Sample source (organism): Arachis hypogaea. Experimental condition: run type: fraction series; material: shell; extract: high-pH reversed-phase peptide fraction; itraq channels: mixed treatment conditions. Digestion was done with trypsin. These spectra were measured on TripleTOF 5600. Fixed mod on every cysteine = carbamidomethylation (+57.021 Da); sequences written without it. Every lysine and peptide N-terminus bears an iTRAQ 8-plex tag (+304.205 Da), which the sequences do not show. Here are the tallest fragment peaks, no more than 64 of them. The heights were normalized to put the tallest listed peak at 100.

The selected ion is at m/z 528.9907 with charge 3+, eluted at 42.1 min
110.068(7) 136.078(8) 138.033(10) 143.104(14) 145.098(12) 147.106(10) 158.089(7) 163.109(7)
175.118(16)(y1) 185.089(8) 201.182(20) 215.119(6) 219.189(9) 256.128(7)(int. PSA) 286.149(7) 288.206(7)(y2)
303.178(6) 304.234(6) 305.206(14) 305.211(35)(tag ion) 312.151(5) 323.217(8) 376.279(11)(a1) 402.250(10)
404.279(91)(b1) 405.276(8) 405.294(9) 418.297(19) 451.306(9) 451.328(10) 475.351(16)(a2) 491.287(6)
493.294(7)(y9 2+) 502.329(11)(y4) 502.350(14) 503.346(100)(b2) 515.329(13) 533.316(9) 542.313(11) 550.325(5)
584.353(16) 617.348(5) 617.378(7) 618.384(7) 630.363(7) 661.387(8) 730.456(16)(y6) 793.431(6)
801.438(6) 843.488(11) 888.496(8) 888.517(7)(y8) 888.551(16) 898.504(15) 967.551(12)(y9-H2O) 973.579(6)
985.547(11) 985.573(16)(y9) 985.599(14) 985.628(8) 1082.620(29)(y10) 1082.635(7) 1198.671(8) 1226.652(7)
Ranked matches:
1. VVPPSALDTLLR (firm, 99%)
Molecular formula: C65[13C]7H125N18[15N]O20
Precursor mass error: -3.2 ppm
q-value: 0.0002
Order taken from the database: S5-A6, L7-D8, T9-L10